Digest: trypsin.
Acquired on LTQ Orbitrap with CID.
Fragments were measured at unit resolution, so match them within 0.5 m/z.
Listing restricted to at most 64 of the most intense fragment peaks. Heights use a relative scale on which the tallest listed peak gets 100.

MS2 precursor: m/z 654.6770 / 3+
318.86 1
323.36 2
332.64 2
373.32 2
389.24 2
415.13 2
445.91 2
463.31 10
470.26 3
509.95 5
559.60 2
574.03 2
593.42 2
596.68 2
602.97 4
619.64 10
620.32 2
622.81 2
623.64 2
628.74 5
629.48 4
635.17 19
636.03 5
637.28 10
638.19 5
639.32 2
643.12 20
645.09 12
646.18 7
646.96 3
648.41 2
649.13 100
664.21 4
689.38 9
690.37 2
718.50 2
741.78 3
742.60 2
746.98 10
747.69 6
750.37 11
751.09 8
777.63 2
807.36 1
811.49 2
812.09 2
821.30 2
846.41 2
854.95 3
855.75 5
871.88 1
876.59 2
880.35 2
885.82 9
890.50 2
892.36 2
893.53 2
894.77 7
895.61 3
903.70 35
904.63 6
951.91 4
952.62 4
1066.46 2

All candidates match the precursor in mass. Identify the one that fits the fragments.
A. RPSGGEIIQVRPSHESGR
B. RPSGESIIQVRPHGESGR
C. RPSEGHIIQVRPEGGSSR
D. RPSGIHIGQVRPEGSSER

The peptide is RPSEGHIIQVRPEGGSSR (C). Matching the b and y ions to the spectrum gives 9 for A, 7 for B, 21 for C and 8 for D.

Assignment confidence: 99%
Marked peaks: 903.70 = y17^2+ | 750.37 = b13^2+ | 463.31 = y5 | 637.28 = b11^2+ | 746.98 = y14^2+ | 689.38 = y7 | 885.82 = b17-H2O^2+ or b17-NH3^2+ | 509.95 = b9^2+ | 664.21 = b6 | 470.26 = b4 | 854.95 = y16^2+ | 690.37 = y7 13C | 811.49 = y15^2+